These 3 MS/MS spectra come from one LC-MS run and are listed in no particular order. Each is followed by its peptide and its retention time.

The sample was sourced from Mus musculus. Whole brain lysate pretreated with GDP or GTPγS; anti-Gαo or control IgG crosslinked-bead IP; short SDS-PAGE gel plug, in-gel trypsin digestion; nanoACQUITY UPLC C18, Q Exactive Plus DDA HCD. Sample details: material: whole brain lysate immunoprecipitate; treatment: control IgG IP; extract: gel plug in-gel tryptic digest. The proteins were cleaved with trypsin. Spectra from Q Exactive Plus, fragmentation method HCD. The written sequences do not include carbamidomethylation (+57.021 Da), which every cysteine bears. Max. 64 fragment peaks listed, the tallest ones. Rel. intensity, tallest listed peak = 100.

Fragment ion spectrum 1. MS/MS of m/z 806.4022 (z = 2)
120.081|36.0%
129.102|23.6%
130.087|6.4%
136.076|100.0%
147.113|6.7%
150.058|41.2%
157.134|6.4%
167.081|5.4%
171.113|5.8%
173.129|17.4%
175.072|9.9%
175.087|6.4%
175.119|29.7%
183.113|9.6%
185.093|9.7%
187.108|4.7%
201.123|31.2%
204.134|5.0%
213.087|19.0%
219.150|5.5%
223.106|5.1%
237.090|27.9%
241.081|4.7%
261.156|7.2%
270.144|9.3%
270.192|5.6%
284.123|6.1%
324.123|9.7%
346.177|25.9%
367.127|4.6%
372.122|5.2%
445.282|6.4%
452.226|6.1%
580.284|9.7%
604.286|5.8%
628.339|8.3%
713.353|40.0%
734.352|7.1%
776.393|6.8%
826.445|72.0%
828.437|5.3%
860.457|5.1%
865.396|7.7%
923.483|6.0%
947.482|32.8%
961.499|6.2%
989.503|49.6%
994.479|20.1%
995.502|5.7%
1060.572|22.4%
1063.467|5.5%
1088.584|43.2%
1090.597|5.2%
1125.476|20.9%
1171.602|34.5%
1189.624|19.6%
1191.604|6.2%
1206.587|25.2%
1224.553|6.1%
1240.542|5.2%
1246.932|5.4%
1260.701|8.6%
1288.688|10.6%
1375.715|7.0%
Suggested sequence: RLSPGSDIYVTVSSM
Probability: 99%
Close rivals: none in contention
Annotation: 136.076 [Y immonium]; 826.445 [b8+]; 989.503 [b9+]; 1088.584 [b10+]; 150.058 [y1+]; 713.353 [b7+]; 1171.602 [b11-H2O+]; 201.123 [internal LS]; 237.090 [y2+]; 1060.572 [a10+]; 1189.624 [b11+]; 173.129 [internal LS-CO]; 1288.688 [b12+]; 175.072 [internal SS]; 324.123 [y3+]; 185.093 [internal SP]; 183.113 [internal LS-H2O]; 1260.701 [a12+]; 1375.715 [b13+]; 270.192 [b2+]; 167.081 [internal SP-H2O]; 187.108 [internal VS]
RT: 120.5 min

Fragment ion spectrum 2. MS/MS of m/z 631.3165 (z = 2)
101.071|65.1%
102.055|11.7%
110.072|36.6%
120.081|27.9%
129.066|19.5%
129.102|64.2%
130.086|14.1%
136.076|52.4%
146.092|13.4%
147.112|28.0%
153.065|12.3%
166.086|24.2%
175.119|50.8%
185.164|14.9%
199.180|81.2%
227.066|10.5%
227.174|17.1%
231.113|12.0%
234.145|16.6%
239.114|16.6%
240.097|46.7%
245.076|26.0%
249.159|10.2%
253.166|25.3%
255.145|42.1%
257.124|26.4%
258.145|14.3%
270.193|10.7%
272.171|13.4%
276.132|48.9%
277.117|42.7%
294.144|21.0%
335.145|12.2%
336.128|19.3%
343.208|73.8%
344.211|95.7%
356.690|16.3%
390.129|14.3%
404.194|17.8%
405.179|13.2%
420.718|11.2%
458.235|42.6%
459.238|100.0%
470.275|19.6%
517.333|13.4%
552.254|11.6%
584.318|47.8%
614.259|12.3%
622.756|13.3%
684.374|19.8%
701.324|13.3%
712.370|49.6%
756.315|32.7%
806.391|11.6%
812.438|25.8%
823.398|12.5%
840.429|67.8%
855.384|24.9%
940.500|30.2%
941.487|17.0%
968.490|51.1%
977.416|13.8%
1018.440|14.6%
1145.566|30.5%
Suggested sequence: LREANQQQQF
Probability: 99%
Close rivals: none in contention
Annotation: 840.429 [b7+]; 101.071 [Q immonium]; 968.490 [b8+]; 712.370 [b6+]; 276.132 [y2-H2O+]; 584.318 [b5+]; 277.117 [y2-NH3+]; 940.500 [a8+]; 120.081 [F immonium]; 812.438 [a7+]; 253.166 [b2-NH3+]; 166.086 [y1+]; 294.144 [y2+]; 684.374 [a6+]; 470.275 [b4+]; 404.194 [y3-H2O+]; 356.690 [b6++]; 405.179 [y3-NH3+]; 823.398 [b7-NH3+]; 102.055 [E immonium]; 420.718 [b7++]; 270.193 [b2+]
RT: 41.2 min

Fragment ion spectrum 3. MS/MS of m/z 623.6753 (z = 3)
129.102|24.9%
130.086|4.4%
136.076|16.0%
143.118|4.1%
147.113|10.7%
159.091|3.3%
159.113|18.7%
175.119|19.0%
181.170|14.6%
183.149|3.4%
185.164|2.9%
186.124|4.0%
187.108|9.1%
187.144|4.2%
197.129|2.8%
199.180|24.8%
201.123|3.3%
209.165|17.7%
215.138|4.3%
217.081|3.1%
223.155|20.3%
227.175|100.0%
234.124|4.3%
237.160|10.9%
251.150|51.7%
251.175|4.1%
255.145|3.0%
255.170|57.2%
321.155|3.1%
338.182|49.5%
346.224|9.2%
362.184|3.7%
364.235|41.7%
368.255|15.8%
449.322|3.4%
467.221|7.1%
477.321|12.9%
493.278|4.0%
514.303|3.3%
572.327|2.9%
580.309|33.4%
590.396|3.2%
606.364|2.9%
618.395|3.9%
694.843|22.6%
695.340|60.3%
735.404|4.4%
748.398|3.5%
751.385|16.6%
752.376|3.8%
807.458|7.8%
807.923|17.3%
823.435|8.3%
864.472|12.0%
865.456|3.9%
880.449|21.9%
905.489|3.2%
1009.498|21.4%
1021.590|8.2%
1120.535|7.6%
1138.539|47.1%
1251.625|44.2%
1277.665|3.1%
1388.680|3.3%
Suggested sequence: [Acetyl]-VLLLHLEEGKDLEYR
Probability: 90%
Close rivals: none in contention
Annotation: 227.175 [a2+]; 695.340 [y5+]; 255.170 [b2+]; 251.150 [internal LH]; 338.182 [y2+]; 1138.539 [y9+]; 1251.625 [y10+]; 364.235 [internal LLH]; 580.309 [y4+]; 694.843 [y11++]; 880.449 [y7+]; 1009.498 [y8+]; 223.155 [internal LH-CO]; 175.119 [y1+]; 807.923 [y13++]; 751.385 [y12++]; 136.076 [Y immonium]; 368.255 [b3+]; 477.321 [internal LLLH]; 864.472 [y14++]; 237.160 [b2-H2O+]; 823.435 [y6+]; 1120.535 [y9-H2O+]; 467.221 [y3+]; 493.278 [internal LHLE]; 186.124 [internal GK]; 618.395 [b5+]; 1388.680 [y11+]; 321.155 [y2-NH3+]
RT: 138.8 min